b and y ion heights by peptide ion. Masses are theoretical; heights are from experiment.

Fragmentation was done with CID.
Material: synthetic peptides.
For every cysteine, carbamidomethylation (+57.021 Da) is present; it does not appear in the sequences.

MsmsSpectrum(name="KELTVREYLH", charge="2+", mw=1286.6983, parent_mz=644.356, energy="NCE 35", mz_values=np.array([258.145, 269.161, 371.229, 432.224, 459.246, 472.277, 510.280, 515.788, 561.267, 566.822, 571.345, 580.309, 717.368, 727.446, 816.436, 856.489, 917.484, 1019.552, 1030.568, 1132.636, 1159.611]), intensity_values=np.array([20, 70, 50, 50, 20, 20, 40, 170, 90, 190, 120, 410, 80, 60, 100, 90, 170, 150, 260, 1000, 130]), ann=["b2", "y2", "b3", "y3", "y7++", "b4", "b8++", "y8++", "y4", "b9++", "b5", "y9++", "y5", "b6", "y6", "b7", "y7", "b8", "y8", "b9", "y9"])

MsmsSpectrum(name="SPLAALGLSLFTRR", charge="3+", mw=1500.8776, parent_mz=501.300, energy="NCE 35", mz_values=np.array([185.092, 298.176, 369.213, 440.250, 446.772, 475.283, 531.825, 553.334, 567.343, 602.862, 659.404, 707.930]), intensity_values=np.array([90, 110, 100, 180, 30, 180, 270, 50, 750, 680, 1000, 40]), ann=["b2", "b3", "b4", "b5", "y7++", "y8++", "y9++", "b6", "y10++", "y11++", "y12++", "y13++"])

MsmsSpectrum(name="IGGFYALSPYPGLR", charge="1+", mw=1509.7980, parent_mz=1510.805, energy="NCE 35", mz_values=np.array([442.277, 538.266, 605.341, 609.303, 702.393, 722.387, 789.425, 809.419, 902.509, 906.472, 973.547, 1069.535, 1136.610, 1166.588, 1223.609, 1283.678, 1336.694, 1340.700, 1397.721]), intensity_values=np.array([150, 100, 40, 190, 520, 80, 360, 80, 180, 90, 300, 320, 330, 20, 70, 220, 230, 1000, 200]), ann=["y4", "b5", "y5", "b6", "y6", "b7", "y7", "b8", "y8", "b9", "y9", "b10", "y10", "b11", "b12", "y11", "b13", "y12", "y13"])

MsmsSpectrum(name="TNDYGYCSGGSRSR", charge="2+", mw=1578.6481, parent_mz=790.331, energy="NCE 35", mz_values=np.array([331.125, 515.230, 543.741, 619.327, 625.273, 682.786, 706.359, 714.273, 739.807, 1405.544]), intensity_values=np.array([20, 20, 20, 20, 1000, 50, 20, 10, 20, 10]), ann=["b3", "y9++", "y10++", "y6", "y11++", "y12++", "y7", "b6", "y13++", "b13"])

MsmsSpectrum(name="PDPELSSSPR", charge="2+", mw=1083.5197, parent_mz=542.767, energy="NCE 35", mz_values=np.array([175.119, 213.087, 272.172, 323.680, 359.204, 436.727, 439.182, 446.236, 494.241, 533.268, 552.266, 639.298, 646.352, 726.330, 775.394, 813.362, 872.447, 987.474]), intensity_values=np.array([110, 150, 30, 10, 40, 1000, 50, 70, 100, 490, 40, 50, 140, 30, 40, 10, 610, 30]), ann=["y1", "b2", "y2", "y6++", "y3", "y8++", "b4", "y4", "y9++", "y5", "b5", "b6", "y6", "b7", "y7", "b8", "y8", "y9"])

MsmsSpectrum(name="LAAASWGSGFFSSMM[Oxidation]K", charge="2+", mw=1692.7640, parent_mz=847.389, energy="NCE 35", mz_values=np.array([256.166, 294.148, 327.203, 414.235, 425.189, 512.221, 547.736, 599.253, 600.314, 640.776, 657.336, 684.292, 719.810, 744.367, 746.321, 755.329, 790.847, 801.389, 893.390, 948.457, 950.411, 1037.443, 1094.464, 1095.526, 1182.558, 1269.590, 1280.544, 1367.576, 1400.630, 1438.613, 1509.650, 1547.666]), intensity_values=np.array([40, 30, 60, 50, 60, 290, 10, 470, 240, 70, 80, 40, 150, 50, 350, 410, 90, 50, 130, 100, 300, 340, 1000, 630, 100, 30, 360, 360, 70, 50, 20, 80]), ann=["b3", "y2", "b4", "b5", "y3", "y4", "y10++", "y5", "b6", "y11++", "b7", "y12++", "y13++", "b8", "y6", "y14++", "y15++", "b9", "y7", "b10", "y8", "y9", "y10", "b11", "b12", "b13", "y11", "y12", "b14", "y13", "y14", "b15"])